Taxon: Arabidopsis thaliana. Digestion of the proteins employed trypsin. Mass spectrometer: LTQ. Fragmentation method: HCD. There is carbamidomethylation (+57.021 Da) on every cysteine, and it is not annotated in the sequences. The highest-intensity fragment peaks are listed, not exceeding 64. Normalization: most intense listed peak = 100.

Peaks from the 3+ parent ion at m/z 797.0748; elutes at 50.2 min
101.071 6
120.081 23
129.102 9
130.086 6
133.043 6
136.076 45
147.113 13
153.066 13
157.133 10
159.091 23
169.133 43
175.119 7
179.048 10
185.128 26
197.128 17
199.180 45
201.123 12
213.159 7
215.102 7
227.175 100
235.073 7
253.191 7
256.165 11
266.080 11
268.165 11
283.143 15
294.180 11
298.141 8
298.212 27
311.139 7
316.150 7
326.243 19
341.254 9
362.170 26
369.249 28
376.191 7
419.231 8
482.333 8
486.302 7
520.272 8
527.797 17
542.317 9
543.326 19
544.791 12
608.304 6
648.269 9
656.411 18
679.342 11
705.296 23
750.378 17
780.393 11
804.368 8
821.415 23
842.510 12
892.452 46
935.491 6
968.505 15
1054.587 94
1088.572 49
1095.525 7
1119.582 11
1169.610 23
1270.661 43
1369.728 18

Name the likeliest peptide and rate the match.
LALALGDENAVSM(+15.99)PVAAAANEAFK, probability 0.99

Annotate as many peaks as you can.
1088.572 y11 | 892.452 y9 | 369.249 b4 | 298.212 b3 | 185.128 b2 | 120.081 F immonium | 821.415 y8 | 750.378 y7 | 968.505 b10 | 147.113 y1 | 544.791 y11²⁺ | 268.165 internal PVA | 294.180 y2 | 679.342 y6 | 256.165 internal ALA | 157.133 a2 | 341.254 a4 | 129.102 y1-H2O | 482.333 b5 | 130.086 y1-NH3 | 608.304 y5

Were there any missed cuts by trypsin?
None present.